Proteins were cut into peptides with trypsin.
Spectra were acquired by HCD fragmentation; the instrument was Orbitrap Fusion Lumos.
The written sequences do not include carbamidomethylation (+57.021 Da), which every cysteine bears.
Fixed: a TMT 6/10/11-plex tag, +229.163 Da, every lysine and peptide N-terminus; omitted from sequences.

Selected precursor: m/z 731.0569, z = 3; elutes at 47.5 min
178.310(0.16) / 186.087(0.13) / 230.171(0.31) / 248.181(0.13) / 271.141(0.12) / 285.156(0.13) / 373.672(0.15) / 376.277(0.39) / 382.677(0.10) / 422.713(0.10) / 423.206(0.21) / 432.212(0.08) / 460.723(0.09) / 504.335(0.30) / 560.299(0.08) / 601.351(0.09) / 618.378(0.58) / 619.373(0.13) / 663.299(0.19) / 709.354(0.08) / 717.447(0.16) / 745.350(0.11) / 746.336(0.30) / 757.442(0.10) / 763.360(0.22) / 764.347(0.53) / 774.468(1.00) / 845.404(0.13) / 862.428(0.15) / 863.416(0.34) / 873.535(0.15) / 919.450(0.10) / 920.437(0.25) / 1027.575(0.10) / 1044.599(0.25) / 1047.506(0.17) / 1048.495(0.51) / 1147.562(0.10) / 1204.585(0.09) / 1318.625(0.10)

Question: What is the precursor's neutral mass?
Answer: 2190.149 Da = 3 × (m/z − 1.00728).

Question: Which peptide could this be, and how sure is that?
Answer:
1) N[Deamidated]CSATVGQVGNVGVNQK, good, 95%

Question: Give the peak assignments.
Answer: 376.28 is y1, 504.34 is y2, 618.38 is y3, 717.45 is y4, 774.47 is y5, 873.54 is y6, 1044.60 is y8, 663.30 is b4, 764.35 is b5, 863.42 is b6, 920.44 is b7, 1048.50 is b8, 1147.56 is b9, 1204.59 is b10, 1318.63 is b11, 601.35 is y3-NH3, 757.44 is y5-NH3, 1027.58 is y8-NH3, 746.34 is b5-H2O, 845.40 is b6-H2O, 186.09 is int. GQ, 271.14 is int. VGN, 285.16 is int. VGQ, 230.17 is tag ion

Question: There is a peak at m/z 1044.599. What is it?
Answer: For m/z 1044.599, the assignment is y8: the last 8 residues (GNVGVNQK), charge 1+.

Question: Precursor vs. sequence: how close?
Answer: The m/z calculates to 731.0562, so the error is +0.9 ppm.

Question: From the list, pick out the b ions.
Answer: b4, b5, b6, b7, b8, b9, b10 and b11.